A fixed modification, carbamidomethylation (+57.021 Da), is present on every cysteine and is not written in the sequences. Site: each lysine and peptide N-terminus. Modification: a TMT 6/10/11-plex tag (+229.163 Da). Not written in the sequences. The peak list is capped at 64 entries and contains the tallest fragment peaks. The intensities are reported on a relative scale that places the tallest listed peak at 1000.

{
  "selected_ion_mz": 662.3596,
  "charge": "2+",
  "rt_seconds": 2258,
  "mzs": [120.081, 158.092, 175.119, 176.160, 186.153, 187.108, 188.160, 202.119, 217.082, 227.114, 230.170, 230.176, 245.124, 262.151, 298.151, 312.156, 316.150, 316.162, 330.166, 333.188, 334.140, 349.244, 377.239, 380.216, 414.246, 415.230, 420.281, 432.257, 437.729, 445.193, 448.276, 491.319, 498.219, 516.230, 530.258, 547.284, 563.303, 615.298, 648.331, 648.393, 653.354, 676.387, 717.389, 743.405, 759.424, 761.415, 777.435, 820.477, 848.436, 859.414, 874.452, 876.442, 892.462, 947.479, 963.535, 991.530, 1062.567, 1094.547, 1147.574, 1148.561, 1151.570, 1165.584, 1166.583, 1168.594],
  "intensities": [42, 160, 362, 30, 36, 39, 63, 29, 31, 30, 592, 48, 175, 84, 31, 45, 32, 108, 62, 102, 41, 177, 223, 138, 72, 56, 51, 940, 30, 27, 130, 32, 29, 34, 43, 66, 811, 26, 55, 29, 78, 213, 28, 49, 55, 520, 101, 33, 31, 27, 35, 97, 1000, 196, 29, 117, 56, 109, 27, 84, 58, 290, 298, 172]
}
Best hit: FADLTDVASR
Match confidence: 0.99
Close rivals: none
Molecular formula: C55[13C]4H95N14[15N]O19 | Matched intensity: 80% | Bond coverage: 9 of 9 | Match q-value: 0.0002 | Protein match: Glial fibrillary acidic protein (Gfap, P47819) | Position in protein: 259-268 | Precursor neutral mass: 1322.705 Da
Ions assigned:
m/z 175.119: y1+
m/z 262.151: y2+
m/z 333.188: y3+
m/z 432.257: y4+
m/z 547.284: y5+
m/z 648.331: y6+
m/z 761.415: y7+
m/z 876.442: y8+
m/z 947.479: y9+
m/z 377.239: b1+
m/z 448.276: b2+
m/z 563.303: b3+
m/z 676.387: b4+
m/z 777.435: b5+
m/z 892.462: b6+
m/z 991.530: b7+
m/z 1062.567: b8+
m/z 158.092: y1-NH3+
m/z 245.124: y2-NH3+
m/z 316.162: y3-NH3+
m/z 414.246: y4-H2O+
m/z 415.230: y4-NH3+
m/z 530.258: y5-NH3+
m/z 743.405: y7-H2O+
m/z 859.414: y8-NH3+
m/z 759.424: b5-H2O+
m/z 874.452: b6-H2O+
m/z 349.244: a1+
m/z 420.281: a2+
m/z 648.393: a4+
m/z 963.535: a7+
m/z 653.354: precursor-H2O++
m/z 217.082: int TD
m/z 312.156: int DLT-H2O
m/z 316.150: int TDV
m/z 330.166: int DLT
m/z 445.193: int DLTD
m/z 120.081: immonium F
m/z 230.170: cleaved tag

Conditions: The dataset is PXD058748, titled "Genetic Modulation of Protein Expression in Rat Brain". Source species: Rattus norvegicus. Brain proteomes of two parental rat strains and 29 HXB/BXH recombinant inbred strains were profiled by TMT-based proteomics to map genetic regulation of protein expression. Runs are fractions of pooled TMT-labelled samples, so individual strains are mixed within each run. Sample conditions: material: whole brain. Enzyme: trypsin. Fragment spectra were generated by HCD and measured on Orbitrap Fusion.